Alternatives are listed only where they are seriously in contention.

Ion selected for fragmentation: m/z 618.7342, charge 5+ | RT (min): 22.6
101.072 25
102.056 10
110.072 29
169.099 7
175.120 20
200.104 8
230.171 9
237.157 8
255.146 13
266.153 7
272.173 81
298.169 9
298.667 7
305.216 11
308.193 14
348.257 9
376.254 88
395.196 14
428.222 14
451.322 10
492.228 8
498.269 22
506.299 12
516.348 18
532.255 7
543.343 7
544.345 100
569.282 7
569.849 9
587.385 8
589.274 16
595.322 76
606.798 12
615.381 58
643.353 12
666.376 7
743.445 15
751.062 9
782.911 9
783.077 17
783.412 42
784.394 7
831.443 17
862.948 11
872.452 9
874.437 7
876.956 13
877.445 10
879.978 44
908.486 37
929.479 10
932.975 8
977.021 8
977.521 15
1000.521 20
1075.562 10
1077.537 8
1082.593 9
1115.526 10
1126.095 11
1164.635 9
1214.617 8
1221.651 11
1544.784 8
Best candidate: [TMTpro]-APAAQPPAEHGPPPPRPAPGPAEPPEPR - 0.99
Modifications: a TMTpro tag on the N-terminus
Precursor error: +5.8 ppm
Bonds covered: 14 of 27
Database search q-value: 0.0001
Order not fixed by the main ion series: P2-A3, P6-E9, P14-R16, P17-E23, P25-E26
Fragment matches: 101.072: immonium Q | 102.056: immonium E | 110.072: immonium H | 169.099: int(PA) | 175.120: y1+ | 200.104: int(AQ) | 255.146: y2-NH3+ | 266.153: int(PPA) | 272.173: y2+ | 298.169: y5++ | 305.216: tag ion | 348.257: a1+ | 376.254: b1+ | 395.196: int(PPAE) | 498.269: y4+ | 516.348: a3+ | 532.255: int(PPAEH) | 544.345: b3+ | 587.385: a4+ | 589.274: int(PPAEHG) | 595.322: y5+ | 615.381: b4+ | 743.445: b5+ | 782.911: y15++ | 783.077: y23+++ | 783.412: y23+++ 13C | 831.443: y16++ | 874.437: y8-H2O+ | 879.978: y17++ | 908.486: y18++ | 977.021: y19++ | 977.521: y19++ 13C | 1214.617: y12+

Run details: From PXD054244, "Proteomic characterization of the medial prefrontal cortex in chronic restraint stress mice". Taxon: Mus musculus. The sample: material: medial prefrontal cortex. Digest: trypsin. Note that the instrument was Orbitrap Fusion Lumos.